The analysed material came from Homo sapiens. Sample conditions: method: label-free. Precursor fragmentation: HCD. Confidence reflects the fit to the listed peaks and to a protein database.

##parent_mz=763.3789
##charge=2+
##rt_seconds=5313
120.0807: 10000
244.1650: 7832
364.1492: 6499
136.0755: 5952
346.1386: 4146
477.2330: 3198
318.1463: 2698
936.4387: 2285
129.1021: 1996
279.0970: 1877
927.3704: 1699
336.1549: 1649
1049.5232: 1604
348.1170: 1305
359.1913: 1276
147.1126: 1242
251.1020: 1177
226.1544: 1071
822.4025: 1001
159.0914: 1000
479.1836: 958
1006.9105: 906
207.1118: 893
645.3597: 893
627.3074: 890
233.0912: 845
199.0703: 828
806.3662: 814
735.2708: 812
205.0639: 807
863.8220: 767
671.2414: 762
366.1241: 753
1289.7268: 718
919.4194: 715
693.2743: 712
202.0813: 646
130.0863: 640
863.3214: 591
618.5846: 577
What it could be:
- (ac)-SSFLINSNYVDPK, 0.99
Modifications: acetylation on the N-terminus
Molecular formula: C69H104N16O23
Theoretical neutral mass: 1524.7460 Da
Error: -1.8 ppm
Matched intensity: 71%
Protein match: Homeobox protein Hox-B4 (HOXB4, P17483)
Species: Homo sapiens
Precursor neutral mass: 1524.743 Da
Residues whose order the peaks leave open: S1-F3, S7-V10
Peak annotations:
  120.0807 Imm-F
  129.1021 y1-H2O
  130.0863 y1-NH3
  136.0755 Imm-Y
  147.1126 y1
  199.0703 b2-H2O
  202.0813 int. NS
  226.1544 y2-H2O
  244.1650 y2
  336.1549 a3
  346.1386 b3-H2O
  359.1913 y3
  364.1492 b3
  477.2330 b4
  479.1836 int. NSNY
  822.4025 y7
  919.4194 y8-NH3
  936.4387 y8
  1049.5232 y9